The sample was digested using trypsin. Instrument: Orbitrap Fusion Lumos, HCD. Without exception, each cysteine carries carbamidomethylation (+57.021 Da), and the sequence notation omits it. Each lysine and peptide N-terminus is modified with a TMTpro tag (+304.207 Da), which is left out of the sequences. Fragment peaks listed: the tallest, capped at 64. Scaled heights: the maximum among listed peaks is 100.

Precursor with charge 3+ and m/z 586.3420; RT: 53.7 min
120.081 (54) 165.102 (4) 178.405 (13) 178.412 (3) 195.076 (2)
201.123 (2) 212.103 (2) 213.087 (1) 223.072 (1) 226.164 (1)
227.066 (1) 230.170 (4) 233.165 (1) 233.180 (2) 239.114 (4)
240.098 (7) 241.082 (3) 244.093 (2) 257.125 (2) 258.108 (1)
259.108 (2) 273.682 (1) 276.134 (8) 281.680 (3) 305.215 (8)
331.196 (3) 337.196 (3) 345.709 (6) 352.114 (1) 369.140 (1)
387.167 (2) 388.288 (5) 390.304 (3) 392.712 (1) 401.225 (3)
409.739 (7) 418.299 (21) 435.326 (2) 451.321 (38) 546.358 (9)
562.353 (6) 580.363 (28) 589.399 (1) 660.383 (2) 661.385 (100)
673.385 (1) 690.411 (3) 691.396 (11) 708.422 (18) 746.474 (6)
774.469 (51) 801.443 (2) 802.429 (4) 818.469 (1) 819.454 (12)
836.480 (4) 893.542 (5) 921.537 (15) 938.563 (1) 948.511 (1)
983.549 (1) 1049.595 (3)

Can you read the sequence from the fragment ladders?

A precursor at m/z 586.3420 with charge 3+ means a neutral mass of 1756.004 Da.

y series, C-terminal residue first, counted from water plus a proton (19.018):
y1 451.321: +432.303 = K(+304.21)
y2 580.363: +129.042 = E
y3 708.422: +128.059 = Q
y4 836.480: +128.058 = Q
y5 983.549: +147.069 = F
Going from the last y ion to the whole peptide (MH+): 773.46 = an unassigned stretch

Starting from a proton (1.007), the b series reads from the N-terminus:
b1 418.299: +417.292 = L/I with the terminal +304.21
b2 546.358: +128.059 = Q
b3 661.385: +115.027 = D
b4 774.469: +113.084 = L/I
b5 921.537: +147.068 = F
b6 1049.595: +128.058 = Q
Step from the last b ion to MH+ less water: 689.41 = an unassigned stretch

LQDLFQQEK, calculated mass 1756.002 Da, is the peptide that was matched. The mass differences alone cannot distinguish L from I.

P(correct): 0.99
Assignments:
661.385	b(3)
120.081	imm. F
774.469	b(4)
451.321	y(1)
580.363	y(2)
418.299	b(1)
708.422	y(3)
921.537	b(5)
819.454	y(4)-17
691.396	y(3)-17
546.358	b(2)
276.134	internal-FQ
305.215	whole tag
409.739	y(4)-18^2
240.098	internal-QE-18
746.474	a(4)
345.709	y(3)-18^2
562.353	y(2)-18
893.542	a(5)
836.480	y(4)
690.411	y(3)-18
390.304	a(1)
281.680	y(2)-18^2
1049.595	b(6)
244.093	internal-QD
257.125	internal-QQ
818.469	y(4)-18
983.549	y(5)
226.164	y(1)^2
258.108	internal-QE